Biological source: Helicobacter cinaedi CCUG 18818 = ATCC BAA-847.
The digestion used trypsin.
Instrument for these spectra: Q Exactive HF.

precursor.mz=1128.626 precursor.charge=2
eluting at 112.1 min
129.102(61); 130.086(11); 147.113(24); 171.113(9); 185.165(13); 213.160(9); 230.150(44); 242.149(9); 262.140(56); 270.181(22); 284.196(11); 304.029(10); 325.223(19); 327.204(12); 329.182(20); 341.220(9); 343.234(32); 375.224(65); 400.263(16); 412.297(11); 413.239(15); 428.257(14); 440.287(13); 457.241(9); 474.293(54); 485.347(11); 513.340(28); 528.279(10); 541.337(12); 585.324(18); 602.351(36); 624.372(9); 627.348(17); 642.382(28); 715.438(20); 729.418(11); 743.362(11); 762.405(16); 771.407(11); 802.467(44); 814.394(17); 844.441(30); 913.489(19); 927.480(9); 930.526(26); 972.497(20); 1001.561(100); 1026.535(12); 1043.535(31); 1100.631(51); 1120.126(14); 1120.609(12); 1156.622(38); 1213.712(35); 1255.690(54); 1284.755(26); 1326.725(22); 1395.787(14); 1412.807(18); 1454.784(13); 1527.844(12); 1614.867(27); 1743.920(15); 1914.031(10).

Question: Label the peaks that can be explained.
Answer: y(1) +K = 147.113; y(2) +D = 262.140; y(3) +I = 375.224; y(4) +V = 474.293; y(5) +Q = 602.351; y(6) +L = 715.438; y(7) +S = 802.467; y(8) +Q = 930.526; y(9) +A = 1001.561; y(10) +V = 1100.631; y(11) +L = 1213.712; y(12) +A = 1284.755; y(13) +Q = 1412.807; y(14) +D = 1527.844; y(15) +S = 1614.867; y(16) +E = 1743.920; y(18) +GL = 1914.031; b(2) +TK = 230.150; b(3) +L = 343.234; b(5) +GL = 513.340; b(6) +E = 642.382; b(7) +S = 729.418; b(8) +D = 844.441; b(9) +Q = 972.497; b(10) +A = 1043.535; b(11) +L = 1156.622; b(12) +V = 1255.690; b(13) +A = 1326.725; b(14) +Q = 1454.784; b(15)++ +S = 771.407; y(1)-H2O = 129.102; y(1)-NH3 = 130.086; y(5)-NH3 = 585.324; y(13)-NH3 = 1395.787; b(3)-H2O = 325.223; b(6)-H2O = 624.372; b(15)-H2O++ = 762.405; a(5) = 485.347; internal LG = 171.113; internal LV-CO = 185.165; internal LV = 213.160; internal LQ = 242.149; internal LGL = 284.196; internal QSL = 329.182; internal LQV = 341.220; internal LGLE = 413.239; internal QSLQ = 457.241

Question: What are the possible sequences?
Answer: {"TKLGLESDQALVAQSLQVIDK": "confident"}

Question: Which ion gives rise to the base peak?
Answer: m/z 1001.561 = y(9); the last 9 residues (AQSLQVIDK), charge 1+.

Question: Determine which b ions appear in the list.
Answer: b2, b3, b5, b6, b7, b8, b9, b10, b11, b12, b13, b14 and b15.